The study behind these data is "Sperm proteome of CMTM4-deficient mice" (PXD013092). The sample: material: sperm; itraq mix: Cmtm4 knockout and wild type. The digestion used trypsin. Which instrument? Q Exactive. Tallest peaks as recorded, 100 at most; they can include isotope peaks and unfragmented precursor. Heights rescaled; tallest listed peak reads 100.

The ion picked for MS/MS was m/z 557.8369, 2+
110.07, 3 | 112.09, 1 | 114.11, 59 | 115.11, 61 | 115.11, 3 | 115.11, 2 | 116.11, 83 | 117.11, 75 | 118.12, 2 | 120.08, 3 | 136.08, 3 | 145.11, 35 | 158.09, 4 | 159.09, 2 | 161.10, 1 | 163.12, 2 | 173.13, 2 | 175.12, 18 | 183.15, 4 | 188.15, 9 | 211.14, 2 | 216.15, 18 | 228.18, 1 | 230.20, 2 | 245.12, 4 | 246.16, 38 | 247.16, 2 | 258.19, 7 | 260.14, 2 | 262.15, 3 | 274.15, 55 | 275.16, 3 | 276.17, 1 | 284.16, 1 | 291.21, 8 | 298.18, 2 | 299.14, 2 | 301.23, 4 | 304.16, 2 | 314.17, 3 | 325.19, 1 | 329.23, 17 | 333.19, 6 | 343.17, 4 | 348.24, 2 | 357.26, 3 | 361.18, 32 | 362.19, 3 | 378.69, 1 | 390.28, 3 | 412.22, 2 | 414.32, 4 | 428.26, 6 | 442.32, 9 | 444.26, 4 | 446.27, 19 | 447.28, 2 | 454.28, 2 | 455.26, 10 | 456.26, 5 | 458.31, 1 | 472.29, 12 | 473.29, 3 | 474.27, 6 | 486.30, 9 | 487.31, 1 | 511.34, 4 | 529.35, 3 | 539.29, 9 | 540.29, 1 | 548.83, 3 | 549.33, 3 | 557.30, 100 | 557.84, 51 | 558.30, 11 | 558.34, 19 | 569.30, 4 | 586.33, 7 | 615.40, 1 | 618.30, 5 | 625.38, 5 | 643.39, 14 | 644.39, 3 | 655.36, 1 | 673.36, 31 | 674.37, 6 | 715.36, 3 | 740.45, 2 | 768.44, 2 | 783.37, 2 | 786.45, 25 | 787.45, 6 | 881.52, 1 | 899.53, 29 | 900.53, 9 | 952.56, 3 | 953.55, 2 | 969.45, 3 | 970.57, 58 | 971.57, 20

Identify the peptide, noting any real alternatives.
[+144.1021]-ALLSNPISR (0.99)

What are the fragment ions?
* 116.11 = tag reporter
* 117.11 = tag reporter
* 115.11 = tag reporter
* 114.11 = tag reporter
* 557.84 = prec^2+
* 145.11 = intact tag
* 673.36 = y(6)
* 899.53 = y(8)
* 786.45 = y(7)
* 558.34 = prec^2+ isotope
* 216.15 = b(1)
* 175.12 = y(1)
* 329.23 = b(2)
* 643.39 = b(5)
* 472.29 = y(4)
* 455.26 = y(4)-17
* 188.15 = a(1)
* 900.53 = y(8) isotope
* 442.32 = b(3)
* 586.33 = y(5)
* 674.37 = y(6) isotope
* 787.45 = y(7) isotope
* 456.26 = y(4)-17 isotope
* 625.38 = b(5)-18
* 511.34 = b(4)-18
* 414.32 = a(3)
* 301.23 = a(2)
* 569.30 = y(5)-17
* 245.12 = y(2)-17
* 158.09 = y(1)-17
* 262.15 = y(2)
* 529.35 = b(4)
* 644.39 = b(5) isotope
* 473.29 = y(4) isotope
* 549.33 = prec-17^2+
* 115.11 = tag reporter
* 548.83 = prec-18^2+
* 115.11 = tag reporter
* 118.12 = tag reporter isotope
* 298.18 = int PIS
* 454.28 = y(4)-18
* 412.22 = int LSNP
* 768.44 = y(7)-18
* 740.45 = b(6)
* 299.14 = int SNP
* 615.40 = a(5)
* 881.52 = y(8)-18
* 655.36 = y(6)-18
* 112.09 = immonium R-17
* 325.19 = int NPI

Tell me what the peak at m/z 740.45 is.
The ion observed at m/z 740.45 is b(6). It represents the first 6 residues (ALLSNP), charge 1+.